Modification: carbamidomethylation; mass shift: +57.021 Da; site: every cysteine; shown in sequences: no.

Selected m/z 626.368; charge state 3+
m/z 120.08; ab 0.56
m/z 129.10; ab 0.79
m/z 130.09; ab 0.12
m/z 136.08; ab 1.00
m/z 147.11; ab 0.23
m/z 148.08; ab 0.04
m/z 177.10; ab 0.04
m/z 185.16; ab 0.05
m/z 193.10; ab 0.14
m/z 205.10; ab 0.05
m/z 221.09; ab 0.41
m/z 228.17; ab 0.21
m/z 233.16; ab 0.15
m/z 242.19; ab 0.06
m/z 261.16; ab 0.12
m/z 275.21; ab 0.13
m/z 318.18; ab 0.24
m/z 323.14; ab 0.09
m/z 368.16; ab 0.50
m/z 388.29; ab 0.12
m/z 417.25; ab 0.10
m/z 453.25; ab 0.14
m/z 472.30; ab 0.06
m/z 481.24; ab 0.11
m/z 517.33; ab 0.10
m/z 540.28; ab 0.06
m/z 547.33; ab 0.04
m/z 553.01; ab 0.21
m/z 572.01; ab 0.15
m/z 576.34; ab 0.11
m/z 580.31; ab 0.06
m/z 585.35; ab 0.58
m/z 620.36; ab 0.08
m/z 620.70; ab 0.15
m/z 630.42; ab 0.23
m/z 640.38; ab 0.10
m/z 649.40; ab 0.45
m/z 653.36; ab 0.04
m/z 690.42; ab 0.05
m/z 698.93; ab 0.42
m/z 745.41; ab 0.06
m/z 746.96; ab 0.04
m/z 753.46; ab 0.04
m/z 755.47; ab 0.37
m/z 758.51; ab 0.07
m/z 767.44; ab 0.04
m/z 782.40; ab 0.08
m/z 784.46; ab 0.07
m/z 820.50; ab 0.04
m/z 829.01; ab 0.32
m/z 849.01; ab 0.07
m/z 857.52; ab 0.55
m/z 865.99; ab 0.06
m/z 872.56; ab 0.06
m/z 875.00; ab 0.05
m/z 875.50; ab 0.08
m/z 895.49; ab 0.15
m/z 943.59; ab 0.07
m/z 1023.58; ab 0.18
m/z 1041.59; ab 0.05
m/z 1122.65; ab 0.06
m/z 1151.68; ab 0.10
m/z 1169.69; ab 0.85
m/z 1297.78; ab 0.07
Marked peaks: 147.11: y1 +K | 275.21: y2 +K | 388.29: y3 +I | 517.33: y4 +E | 630.42: y5 +L | 758.51: y6 +K | 872.56: y7 +N | 943.59: y8 +A | 472.30: y8(2+) | 1169.69: y10 +PE | 585.35: y10(2+) | 1297.78: y11 +K | 649.40: y11(2+) | 698.93: y12(2+) +V | 755.47: y13(2+) +I | 829.01: y14(2+) +F | 553.01: y14(3+) | 857.52: y15(2+) +G | 572.01: y15(3+) | 221.09: b2 +YG | 368.16: b3 +F | 481.24: b4 +I | 580.31: b5 +V | 745.41: b13(2+) | 865.99: b15(2+) +IK | 129.10: y1-H2O | 130.09: y1-NH3 | 1151.68: y10-H2O | 576.34: y10-H2O(2+) | 640.38: y11-H2O(2+) | 690.42: y12-NH3(2+) | 746.96: y13-NH3(2+) | 820.50: y14-NH3(2+) | 849.01: y15-NH3(2+) | 193.10: a2 | 453.25: a4 | 620.36: precursor-H2O(3+) | 620.70: precursor-NH3(3+) | 177.10: internal GF-CO | 205.10: internal GF | 228.17: internal VK | 233.16: internal FI-CO | 242.19: internal KL | 261.16: internal FI | 318.18: internal GFI | 417.25: internal GFIV | 540.28: internal PEANK | 653.36: internal PEANKL | 120.08: imm(F) | 136.08: imm(Y)
Putative IDs:
1. YGFIVKPEANKLEIKK: 0.99
Modified residues: none | Formula: C89H145N21O23 | Share of listed intensity explained: 91% | Bond coverage: 14 of 15 | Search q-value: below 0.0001 | Measured neutral mass: 1876.082 Da

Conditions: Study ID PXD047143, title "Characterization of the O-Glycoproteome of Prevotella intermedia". The sample was prepared from Prevotella intermedia ATCC 25611 = DSM 20706. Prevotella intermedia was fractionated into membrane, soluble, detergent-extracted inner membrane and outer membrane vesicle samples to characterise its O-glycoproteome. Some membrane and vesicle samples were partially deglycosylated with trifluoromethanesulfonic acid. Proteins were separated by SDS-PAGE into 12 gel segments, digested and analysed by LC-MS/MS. Conditions of this sample: strain: ATCC 25611. The digestion used trypsin. The experiment used Orbitrap Fusion Lumos as its mass spectrometer.